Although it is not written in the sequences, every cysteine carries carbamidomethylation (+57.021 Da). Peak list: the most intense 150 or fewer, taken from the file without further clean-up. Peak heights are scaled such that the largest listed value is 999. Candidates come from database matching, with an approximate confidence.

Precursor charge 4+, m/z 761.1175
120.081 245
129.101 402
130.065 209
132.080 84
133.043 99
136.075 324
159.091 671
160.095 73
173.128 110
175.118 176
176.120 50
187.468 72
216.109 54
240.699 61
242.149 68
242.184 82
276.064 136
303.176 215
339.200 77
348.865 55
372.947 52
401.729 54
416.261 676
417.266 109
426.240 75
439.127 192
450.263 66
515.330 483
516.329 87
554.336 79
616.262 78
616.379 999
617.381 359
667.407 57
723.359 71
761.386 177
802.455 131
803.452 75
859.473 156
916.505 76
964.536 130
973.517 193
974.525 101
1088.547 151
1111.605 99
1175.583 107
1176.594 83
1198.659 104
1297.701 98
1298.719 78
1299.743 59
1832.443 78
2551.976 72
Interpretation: IKPLQSPAEFSVYCDMSDGGGWTVIQR
Confidence: confident
Mods: only the fixed ones
Molecular formula: C134H205N35O42S2
Calculated mass: 3040.4423 Da
Precursor error: -0.5 ppm
Matched intensity: 78%
Cleavages seen: 17 of 26
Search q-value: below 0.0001
From protein: Fibrinogen-like protein 1 (FGL1, Q08830)
Residues: 99-125
Species: Homo sapiens
Observed mass: 3040.441 Da
Order not fixed by the main ion series: I1-K2, P3-S6, P7-E9, Y13-M16
Ions assigned: Imm-F (120.081) | Imm-C(cam) (133.043) | Imm-Y (136.075) | Imm-W (159.091) | Imm-W iso1 (160.095) | y1 (175.118) | y1 iso1 (176.120) | internal LQ (242.149) | b2 (242.184) | internal CD (276.064) | y2 (303.176) | internal PLQ (339.200) | y6++ (401.729) | y3 (416.261) | y3 iso1 (417.266) | internal YCD (439.127) | y4 (515.330) | y4 iso1 (516.329) | y5 (616.379) | y5 iso1 (617.381) | b6 (667.407) | y6 (802.455) | y6 iso1 (803.452) | y7 (859.473) | y8 (916.505) | b9 (964.536) | y9 (973.517) | y9 iso1 (974.525) | y10 (1088.547) | b10 (1111.605) | y11 (1175.583) | y11 iso1 (1176.594) | b11 (1198.659) | b12 (1297.701)

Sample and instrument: The sample comes from Homo sapiens. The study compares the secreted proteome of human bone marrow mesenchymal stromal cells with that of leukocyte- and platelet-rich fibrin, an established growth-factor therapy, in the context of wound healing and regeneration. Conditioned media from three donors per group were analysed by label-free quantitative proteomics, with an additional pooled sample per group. Sample details: material: L-PRF conditioned medium; extract: conditioned medium, 3 kDa ultrafiltration. Proteins were cut into peptides with trypsin. Mass spectrometer: LTQ Orbitrap Elite. Fragmentation method: HCD.